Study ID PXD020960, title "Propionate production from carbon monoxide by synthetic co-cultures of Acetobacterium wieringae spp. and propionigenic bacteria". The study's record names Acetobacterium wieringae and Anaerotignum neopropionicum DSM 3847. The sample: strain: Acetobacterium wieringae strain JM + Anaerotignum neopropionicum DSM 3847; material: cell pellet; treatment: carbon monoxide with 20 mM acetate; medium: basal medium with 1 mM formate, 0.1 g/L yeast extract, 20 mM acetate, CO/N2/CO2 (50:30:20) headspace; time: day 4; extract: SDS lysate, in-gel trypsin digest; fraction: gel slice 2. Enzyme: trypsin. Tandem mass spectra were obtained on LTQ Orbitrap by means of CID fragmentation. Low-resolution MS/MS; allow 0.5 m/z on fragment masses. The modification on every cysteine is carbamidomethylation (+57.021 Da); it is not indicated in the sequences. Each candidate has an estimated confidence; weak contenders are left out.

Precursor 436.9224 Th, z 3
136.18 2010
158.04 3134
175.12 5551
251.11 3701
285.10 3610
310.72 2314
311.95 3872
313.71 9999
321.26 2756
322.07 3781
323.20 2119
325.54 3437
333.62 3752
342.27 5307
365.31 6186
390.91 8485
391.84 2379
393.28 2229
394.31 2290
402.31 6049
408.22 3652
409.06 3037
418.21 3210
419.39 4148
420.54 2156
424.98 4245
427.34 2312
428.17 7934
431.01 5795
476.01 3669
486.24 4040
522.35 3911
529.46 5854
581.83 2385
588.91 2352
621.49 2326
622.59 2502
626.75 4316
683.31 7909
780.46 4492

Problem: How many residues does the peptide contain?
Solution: It has 12 residues.

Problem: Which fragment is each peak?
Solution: y1+ = 175.12 | b2+ = 285.10 | y6++ or b5++ = 313.71 | y7++ or b6++ = 342.27 | y8++ or b7++ = 390.91 | b8++ = 419.39 | parent-H2O+++ = 431.01 | b9++ = 476.01 | y5+ = 529.46 | b6+ or y7+ = 683.31 | y8+ or b7+ = 780.46

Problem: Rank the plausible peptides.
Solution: RQPFPGPGLAIR
Confidence: 99%

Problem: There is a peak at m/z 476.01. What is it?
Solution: The ion b9++ accounts for m/z 476.01: the first 9 residues (RQPFPGPGL), charge 2+.

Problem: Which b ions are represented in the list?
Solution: b2, b8 and b9.